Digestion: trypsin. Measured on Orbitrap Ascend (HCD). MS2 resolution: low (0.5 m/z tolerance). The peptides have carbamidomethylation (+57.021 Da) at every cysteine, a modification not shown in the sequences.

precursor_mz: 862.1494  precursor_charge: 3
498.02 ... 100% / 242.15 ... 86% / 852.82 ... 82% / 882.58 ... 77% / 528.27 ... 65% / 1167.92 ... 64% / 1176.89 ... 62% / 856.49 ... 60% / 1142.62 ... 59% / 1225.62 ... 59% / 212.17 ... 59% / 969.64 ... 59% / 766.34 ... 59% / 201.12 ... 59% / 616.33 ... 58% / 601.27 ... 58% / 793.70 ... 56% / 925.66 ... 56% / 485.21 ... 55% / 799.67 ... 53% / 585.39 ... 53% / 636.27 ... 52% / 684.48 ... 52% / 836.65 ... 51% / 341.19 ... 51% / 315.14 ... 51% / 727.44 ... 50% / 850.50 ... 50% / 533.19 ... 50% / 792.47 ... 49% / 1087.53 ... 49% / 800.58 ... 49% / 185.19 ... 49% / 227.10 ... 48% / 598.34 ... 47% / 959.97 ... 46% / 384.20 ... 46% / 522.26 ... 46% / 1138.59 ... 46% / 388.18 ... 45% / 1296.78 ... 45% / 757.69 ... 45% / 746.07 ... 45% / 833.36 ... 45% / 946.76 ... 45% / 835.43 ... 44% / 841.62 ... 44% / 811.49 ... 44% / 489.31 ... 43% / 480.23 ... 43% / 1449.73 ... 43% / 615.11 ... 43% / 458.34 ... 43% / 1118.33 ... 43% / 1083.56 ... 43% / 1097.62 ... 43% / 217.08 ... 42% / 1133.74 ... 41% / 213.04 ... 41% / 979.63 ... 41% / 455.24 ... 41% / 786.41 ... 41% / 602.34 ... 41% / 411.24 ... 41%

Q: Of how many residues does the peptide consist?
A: Number of residues: 23.

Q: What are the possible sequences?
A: IQVLTDK(+8)IDVLLQQIEELGSEGK(+8)
How sure: almost certain
Alternative assignments: -

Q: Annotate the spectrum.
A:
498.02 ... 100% ? / 242.15 ... 86% b2 / 852.82 ... 82% ? / 882.58 ... 77% ? / 528.27 ... 65% ? / 1167.92 ... 64% ? / 1176.89 ... 62% ? / 856.49 ... 60% ? / 1142.62 ... 59% ? / 1225.62 ... 59% y11 / 212.17 ... 59% y2 / 969.64 ... 59% y9 / 766.34 ... 59% ? / 201.12 ... 59% ? / 616.33 ... 58% ? / 601.27 ... 58% ? / 793.70 ... 56% ? / 925.66 ... 56% ? / 485.21 ... 55% y5 / 799.67 ... 53% ? / 585.39 ... 53% ? / 636.27 ... 52% ? / 684.48 ... 52% ? / 836.65 ... 51% ? / 341.19 ... 51% y3 or b3 / 315.14 ... 51% ? / 727.44 ... 50% y7 / 850.50 ... 50% ? / 533.19 ... 50% ? / 792.47 ... 49% ? / 1087.53 ... 49% ? / 800.58 ... 49% ? / 185.19 ... 49% ? / 227.10 ... 48% ? / 598.34 ... 47% y6 / 959.97 ... 46% ? / 384.20 ... 46% ? / 522.26 ... 46% ? / 1138.59 ... 46% ? / 388.18 ... 45% ? / 1296.78 ... 45% ? / 757.69 ... 45% ? / 746.07 ... 45% ? / 833.36 ... 45% y15++ / 946.76 ... 45% ? / 835.43 ... 44% ? / 841.62 ... 44% ? / 811.49 ... 44% ? / 489.31 ... 43% ? / 480.23 ... 43% ? / 1449.73 ... 43% ? / 615.11 ... 43% ? / 458.34 ... 43% ? / 1118.33 ... 43% ? / 1083.56 ... 43% ? / 1097.62 ... 43% y10 / 217.08 ... 42% ? / 1133.74 ... 41% b10 / 213.04 ... 41% ? / 979.63 ... 41% ? / 455.24 ... 41% ? / 786.41 ... 41% ? / 602.34 ... 41% ? / 411.24 ... 41% ?

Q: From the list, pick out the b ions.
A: b2 and b10.

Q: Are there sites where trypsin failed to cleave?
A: There are none.

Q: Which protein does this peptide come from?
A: Luc7-like protein 3 (LUC7L3, O95232), residues 129 to 151.

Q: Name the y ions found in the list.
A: y2, y5, y6, y7, y9, y10, y11 and y15.